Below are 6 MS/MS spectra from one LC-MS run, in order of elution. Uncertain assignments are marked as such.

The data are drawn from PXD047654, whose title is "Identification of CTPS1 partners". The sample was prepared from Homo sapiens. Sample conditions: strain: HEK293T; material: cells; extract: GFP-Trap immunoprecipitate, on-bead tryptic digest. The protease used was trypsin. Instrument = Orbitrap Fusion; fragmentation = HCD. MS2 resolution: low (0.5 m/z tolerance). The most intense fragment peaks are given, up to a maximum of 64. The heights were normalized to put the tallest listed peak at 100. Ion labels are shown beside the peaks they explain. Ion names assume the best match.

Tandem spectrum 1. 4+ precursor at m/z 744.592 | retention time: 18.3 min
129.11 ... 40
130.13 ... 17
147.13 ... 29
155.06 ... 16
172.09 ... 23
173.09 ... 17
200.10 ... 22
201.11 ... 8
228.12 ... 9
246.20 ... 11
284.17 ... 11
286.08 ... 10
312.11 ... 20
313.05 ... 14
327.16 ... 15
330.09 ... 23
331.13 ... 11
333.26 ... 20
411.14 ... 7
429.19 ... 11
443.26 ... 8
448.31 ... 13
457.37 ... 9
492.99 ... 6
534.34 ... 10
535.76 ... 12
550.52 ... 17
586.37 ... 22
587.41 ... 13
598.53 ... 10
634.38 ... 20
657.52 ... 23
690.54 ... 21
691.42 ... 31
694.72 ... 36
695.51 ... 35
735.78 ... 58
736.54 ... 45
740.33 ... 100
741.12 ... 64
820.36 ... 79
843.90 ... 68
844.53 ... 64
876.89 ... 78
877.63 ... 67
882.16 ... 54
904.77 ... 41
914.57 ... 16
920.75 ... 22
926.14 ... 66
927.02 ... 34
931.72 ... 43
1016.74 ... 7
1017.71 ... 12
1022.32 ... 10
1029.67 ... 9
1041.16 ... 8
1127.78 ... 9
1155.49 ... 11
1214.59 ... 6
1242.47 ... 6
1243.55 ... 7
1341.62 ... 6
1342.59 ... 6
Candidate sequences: no peptide assigned

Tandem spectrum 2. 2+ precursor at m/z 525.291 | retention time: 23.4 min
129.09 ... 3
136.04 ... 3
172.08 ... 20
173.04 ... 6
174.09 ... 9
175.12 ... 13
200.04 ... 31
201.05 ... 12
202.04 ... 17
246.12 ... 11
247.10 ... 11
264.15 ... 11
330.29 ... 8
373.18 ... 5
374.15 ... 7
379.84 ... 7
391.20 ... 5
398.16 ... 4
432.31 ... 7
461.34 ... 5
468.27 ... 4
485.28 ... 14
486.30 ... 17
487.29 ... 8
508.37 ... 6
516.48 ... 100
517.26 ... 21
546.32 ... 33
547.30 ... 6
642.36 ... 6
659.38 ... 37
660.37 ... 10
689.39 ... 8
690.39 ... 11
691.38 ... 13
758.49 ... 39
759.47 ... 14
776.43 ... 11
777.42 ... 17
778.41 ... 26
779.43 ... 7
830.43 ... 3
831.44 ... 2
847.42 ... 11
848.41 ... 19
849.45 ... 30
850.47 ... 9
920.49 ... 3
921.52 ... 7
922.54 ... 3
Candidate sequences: unidentified

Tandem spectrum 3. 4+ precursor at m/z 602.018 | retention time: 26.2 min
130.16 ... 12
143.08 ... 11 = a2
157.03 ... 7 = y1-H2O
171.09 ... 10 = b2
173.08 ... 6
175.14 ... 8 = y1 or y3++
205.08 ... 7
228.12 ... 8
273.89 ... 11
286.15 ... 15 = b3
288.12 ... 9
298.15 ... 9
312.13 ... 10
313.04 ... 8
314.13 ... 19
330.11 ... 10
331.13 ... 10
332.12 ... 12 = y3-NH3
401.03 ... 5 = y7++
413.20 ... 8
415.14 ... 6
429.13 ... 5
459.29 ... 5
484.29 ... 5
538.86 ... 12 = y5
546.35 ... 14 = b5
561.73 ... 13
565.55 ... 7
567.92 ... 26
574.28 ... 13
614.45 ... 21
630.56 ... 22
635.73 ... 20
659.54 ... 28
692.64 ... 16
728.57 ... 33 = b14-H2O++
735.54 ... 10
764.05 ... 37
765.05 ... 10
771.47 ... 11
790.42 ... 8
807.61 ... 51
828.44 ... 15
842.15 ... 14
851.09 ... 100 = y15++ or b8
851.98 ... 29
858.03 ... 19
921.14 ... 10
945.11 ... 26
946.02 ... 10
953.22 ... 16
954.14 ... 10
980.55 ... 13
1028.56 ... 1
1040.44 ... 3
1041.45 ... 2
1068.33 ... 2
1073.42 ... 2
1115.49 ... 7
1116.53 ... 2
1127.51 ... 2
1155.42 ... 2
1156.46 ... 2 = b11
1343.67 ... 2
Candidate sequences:
1. GLDIFSAFSSMESTMVYSCSSR | highly likely

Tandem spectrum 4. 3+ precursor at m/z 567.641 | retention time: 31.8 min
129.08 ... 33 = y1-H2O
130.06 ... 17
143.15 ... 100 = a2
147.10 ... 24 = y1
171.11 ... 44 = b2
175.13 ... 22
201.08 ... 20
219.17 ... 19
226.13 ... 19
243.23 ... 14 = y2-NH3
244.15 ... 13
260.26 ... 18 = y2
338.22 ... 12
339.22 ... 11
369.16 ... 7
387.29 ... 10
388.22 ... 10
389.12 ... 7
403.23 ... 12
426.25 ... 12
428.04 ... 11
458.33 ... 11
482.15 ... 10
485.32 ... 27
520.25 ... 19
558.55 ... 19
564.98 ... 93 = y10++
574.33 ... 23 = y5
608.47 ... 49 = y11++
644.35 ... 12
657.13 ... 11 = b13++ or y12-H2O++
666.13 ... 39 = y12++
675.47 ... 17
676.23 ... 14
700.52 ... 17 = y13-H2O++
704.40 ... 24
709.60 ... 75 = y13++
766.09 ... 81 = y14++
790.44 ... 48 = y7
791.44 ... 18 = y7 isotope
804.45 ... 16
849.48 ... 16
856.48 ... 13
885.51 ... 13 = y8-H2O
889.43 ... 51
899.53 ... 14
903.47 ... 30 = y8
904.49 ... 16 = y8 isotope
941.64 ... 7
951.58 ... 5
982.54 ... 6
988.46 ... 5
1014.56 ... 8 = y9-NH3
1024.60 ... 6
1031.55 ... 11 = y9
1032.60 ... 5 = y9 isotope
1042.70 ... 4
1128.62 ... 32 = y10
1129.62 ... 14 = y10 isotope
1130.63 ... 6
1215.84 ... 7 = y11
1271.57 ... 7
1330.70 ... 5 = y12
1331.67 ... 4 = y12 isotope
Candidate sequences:
1. AVLSDSPQLSEGKEIK | almost certain

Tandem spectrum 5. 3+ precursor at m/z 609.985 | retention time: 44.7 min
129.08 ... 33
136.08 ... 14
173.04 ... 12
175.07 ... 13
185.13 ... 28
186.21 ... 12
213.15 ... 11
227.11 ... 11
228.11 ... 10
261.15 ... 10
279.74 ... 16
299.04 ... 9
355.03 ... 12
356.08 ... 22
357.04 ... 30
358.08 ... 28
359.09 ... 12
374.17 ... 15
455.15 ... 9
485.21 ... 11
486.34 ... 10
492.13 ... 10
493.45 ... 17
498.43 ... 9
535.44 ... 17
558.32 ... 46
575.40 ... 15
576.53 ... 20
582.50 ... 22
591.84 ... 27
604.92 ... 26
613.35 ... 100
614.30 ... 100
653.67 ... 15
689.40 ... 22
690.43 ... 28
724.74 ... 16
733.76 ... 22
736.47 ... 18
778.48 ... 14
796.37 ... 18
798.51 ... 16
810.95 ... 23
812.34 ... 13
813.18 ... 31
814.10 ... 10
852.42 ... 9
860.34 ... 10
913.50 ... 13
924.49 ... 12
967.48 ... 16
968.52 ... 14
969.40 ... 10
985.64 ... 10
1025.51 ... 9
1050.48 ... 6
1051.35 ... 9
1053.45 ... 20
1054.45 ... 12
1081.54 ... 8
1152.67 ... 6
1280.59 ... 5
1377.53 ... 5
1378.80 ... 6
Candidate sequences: unidentified

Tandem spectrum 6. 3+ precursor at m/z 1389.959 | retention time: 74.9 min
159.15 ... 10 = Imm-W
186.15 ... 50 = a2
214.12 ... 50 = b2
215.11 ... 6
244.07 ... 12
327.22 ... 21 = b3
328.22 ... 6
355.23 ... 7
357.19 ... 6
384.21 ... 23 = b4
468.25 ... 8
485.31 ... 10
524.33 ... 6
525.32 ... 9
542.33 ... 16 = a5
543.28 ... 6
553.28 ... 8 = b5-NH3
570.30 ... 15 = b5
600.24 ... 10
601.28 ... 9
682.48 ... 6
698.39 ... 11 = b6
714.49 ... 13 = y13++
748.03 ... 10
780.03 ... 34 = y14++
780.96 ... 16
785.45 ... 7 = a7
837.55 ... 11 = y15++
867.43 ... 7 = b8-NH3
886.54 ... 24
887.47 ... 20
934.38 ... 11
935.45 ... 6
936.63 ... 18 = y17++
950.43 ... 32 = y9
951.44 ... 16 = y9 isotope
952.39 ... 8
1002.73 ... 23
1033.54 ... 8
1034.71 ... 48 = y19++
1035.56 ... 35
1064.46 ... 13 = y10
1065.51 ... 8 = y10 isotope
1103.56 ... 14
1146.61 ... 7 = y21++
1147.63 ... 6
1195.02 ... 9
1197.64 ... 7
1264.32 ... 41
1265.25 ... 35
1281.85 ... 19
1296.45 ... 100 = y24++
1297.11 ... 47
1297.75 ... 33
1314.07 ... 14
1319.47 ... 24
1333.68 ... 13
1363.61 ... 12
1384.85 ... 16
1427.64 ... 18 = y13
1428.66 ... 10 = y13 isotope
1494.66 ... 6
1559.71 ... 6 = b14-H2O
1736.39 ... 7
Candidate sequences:
1. NVLGWQDANSTEFDPTTSHPVVVDMPEHNPGQM(ox)GGTMR | about even
2. NVLGWQDANSTEFDPTTSHPVVVDMPEHNPGQMGGTM(ox)R | less likely
Same sequence; the site is what is uncertain.